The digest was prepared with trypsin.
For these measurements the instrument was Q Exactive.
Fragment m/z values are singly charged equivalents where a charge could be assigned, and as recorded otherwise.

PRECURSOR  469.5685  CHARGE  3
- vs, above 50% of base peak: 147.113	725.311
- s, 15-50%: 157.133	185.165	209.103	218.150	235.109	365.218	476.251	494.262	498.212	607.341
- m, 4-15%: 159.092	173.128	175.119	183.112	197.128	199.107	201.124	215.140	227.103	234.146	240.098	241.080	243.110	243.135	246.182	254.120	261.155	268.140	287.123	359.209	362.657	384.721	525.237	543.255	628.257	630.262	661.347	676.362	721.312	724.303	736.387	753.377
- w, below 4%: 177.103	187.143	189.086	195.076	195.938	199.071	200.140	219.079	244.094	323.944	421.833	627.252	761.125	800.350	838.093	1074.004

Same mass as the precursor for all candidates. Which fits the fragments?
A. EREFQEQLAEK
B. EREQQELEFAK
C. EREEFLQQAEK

Option B. In terms of matched b and y ions, the counts are 1 for A, 9 for B and 1 for C.

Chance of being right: 0.99
Peak annotations: 147.11 = y1+; 218.15 = y2+; 365.22 = y3+; 183.11 = y3++; 494.26 = y4+; 607.34 = y5+; 736.39 = y6+; 543.26 = b4+; 800.35 = b6+; 200.14 = y2-H2O+; 201.12 = y2-NH3+; 476.25 = y4-H2O+; 268.14 = b2-H2O+; 525.24 = b4-H2O+